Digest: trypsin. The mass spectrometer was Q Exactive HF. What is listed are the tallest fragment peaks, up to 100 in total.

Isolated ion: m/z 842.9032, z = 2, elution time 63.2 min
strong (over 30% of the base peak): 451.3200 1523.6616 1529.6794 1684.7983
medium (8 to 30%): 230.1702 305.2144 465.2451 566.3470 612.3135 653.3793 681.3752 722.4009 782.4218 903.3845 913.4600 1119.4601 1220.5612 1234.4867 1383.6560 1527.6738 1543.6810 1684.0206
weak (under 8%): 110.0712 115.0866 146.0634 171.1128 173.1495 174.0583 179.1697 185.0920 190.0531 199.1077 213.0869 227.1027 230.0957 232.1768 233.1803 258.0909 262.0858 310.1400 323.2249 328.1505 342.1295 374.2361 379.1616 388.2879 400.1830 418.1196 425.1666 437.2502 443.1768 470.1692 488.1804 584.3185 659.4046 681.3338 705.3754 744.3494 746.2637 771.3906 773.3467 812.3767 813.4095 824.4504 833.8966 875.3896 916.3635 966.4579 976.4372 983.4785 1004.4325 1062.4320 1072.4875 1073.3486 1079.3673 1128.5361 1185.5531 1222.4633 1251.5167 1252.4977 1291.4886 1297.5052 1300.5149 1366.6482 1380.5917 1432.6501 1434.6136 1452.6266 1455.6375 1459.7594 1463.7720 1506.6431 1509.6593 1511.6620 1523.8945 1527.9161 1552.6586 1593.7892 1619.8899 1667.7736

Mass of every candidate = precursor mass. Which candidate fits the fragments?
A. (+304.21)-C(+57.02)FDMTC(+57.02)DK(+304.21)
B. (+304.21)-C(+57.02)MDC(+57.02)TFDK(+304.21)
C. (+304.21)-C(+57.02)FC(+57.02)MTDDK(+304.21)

C fits best.

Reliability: 0.99
Fragment ions: {"cleaved tag": 305.2144, "a1+": 437.2502, "y1+": 451.3200, "b1+": 465.2451, "y2+": 566.3470, "a2+": 584.3185, "b2+": 612.3135, "y3+": 681.3752, "a3+": 744.3494, "y4+": 782.4218, "prec-H2O++": 833.8966, "a4+": 875.3896, "b4+": 903.3845, "y5+": 913.4600, "a5+": 976.4372, "b5+": 1004.4325, "b6+": 1119.4601, "y7+": 1220.5612, "b7+": 1234.4867, "prec+": 1684.7983}